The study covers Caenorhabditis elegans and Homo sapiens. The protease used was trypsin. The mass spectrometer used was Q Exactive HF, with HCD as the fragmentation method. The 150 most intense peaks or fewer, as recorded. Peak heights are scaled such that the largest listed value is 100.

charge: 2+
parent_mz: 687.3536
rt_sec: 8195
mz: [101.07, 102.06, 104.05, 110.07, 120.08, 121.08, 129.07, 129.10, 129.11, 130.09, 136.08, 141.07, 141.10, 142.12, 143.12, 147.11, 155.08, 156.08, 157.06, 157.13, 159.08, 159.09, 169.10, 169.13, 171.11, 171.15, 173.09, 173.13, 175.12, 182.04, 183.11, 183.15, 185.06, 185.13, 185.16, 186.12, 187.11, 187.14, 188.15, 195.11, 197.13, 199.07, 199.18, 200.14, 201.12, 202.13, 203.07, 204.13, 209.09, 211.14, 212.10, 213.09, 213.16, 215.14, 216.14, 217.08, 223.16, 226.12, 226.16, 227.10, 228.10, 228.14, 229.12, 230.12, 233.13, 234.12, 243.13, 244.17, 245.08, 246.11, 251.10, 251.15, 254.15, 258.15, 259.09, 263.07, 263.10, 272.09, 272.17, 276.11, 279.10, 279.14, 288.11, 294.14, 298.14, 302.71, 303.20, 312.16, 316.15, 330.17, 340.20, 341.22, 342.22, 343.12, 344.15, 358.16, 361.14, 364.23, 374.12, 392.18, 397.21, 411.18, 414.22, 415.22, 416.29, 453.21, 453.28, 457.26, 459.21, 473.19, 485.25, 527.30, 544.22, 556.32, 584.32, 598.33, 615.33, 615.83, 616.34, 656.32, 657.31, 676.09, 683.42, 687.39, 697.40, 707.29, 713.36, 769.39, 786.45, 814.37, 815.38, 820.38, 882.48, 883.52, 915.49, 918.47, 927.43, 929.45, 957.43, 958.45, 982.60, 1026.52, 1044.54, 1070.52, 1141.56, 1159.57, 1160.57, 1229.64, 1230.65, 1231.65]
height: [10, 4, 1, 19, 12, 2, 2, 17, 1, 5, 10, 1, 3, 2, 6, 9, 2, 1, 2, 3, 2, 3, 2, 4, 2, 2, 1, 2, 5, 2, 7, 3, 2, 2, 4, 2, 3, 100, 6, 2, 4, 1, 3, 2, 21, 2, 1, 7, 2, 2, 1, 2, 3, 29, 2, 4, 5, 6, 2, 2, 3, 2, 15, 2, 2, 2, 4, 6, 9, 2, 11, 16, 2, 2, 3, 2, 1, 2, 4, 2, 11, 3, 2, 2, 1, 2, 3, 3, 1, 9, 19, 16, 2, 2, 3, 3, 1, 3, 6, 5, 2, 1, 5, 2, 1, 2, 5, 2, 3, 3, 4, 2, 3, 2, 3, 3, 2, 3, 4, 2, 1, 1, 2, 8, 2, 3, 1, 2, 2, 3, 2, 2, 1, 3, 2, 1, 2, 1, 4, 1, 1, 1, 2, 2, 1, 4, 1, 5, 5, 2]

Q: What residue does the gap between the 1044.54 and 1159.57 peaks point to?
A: Observed 115.03, residue mass 115.03, matched to aspartate (D).

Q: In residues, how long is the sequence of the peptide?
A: 12 amino acid residues.

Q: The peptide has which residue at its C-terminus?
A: Alanine, symbol A.

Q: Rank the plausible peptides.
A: TLDEEVAYLHLA
Match confidence: 0.99

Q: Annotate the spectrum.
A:
| m/z | ion |
|---|---|
| 102.06 | imm. E |
| 110.07 | imm. H |
| 136.08 | imm. Y |
| 185.13 | y2-18 |
| 187.14 | a2 |
| 188.15 | a2+i |
| 197.13 | b2-18 |
| 215.14 | b2 |
| 216.14 | b2+i |
| 312.16 | b3-18 |
| 330.17 | b3 |
| 340.20 | y3 |
| 358.16 | int(LDE) |
| 364.23 | int(LHL) |
| 374.12 | int(DEE) |
| 414.22 | int(YLH) |
| 415.22 | int(YLH)+i |
| 453.28 | y4 |
| 459.21 | b4 |
| 473.19 | int(DEEV) |
| 485.25 | int(AYLH) |
| 616.34 | y5 |
| 786.45 | y7 |
| 915.49 | y8 |
| 1026.52 | y9-18 |
| 1044.54 | y9 |
| 1141.56 | y10-18 |
| 1159.57 | y10 |
| 1160.57 | y10+i |

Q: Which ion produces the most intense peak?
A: Peak m/z 187.14 -> a2: the first 2 residues (TL), charge 1+, minus CO.

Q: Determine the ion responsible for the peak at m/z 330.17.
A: At m/z 330.17 the ion is b3, which denotes the first 3 residues (TLD), charge 1+.